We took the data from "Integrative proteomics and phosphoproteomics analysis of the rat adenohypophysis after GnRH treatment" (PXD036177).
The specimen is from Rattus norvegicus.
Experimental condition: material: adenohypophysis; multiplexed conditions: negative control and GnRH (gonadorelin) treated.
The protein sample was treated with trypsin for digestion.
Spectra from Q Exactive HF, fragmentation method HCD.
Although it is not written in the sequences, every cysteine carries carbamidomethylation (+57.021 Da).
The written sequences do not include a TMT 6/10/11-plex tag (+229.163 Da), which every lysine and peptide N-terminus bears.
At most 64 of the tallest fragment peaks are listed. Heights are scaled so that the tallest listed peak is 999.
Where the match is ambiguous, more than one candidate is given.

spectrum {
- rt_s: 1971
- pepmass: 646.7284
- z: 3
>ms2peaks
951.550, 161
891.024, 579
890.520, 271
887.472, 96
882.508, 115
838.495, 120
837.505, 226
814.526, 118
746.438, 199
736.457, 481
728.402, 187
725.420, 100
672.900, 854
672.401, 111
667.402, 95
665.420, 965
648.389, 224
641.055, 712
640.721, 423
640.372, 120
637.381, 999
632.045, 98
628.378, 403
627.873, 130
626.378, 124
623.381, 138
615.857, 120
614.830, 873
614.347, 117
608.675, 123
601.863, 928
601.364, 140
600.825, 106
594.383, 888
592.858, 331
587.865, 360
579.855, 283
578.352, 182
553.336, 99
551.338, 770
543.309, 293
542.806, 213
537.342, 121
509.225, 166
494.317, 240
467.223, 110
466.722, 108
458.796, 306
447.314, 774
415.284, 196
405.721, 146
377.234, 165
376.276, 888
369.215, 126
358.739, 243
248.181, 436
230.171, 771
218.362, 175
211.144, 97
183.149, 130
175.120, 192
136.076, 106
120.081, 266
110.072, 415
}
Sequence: KELSANTAAFAK, 99%
Elemental formula: C79[13C]12H151N18[15N]3O24; Calculated mass: 1937.1554 Da; Intensity explained: 61%; Backbone bonds with an ion: 10 of 11; Protein: Sorting nexin-2 (Snx2, F7ENB2); Residues: 335-346; Organism: Rattus norvegicus; Stretches of unproven order: K1-E2
Peak annotations:
637.381,b8²⁺
665.420,y4
601.863,b7²⁺
376.276,y1
594.383,y3
672.900,b9²⁺
447.314,y2
230.171,whole tag
551.338,b6²⁺
641.055,precursor-NH3³⁺
736.457,y5
640.721,precursor-H2O³⁺
628.378,b8-H2O²⁺
592.858,b7-H2O²⁺
458.796,b4²⁺
120.081,F immonium
358.739,b2²⁺
494.317,b5²⁺
837.505,y6
648.389,y4-NH3
746.438,b10²⁺
415.284,b3²⁺
951.550,y7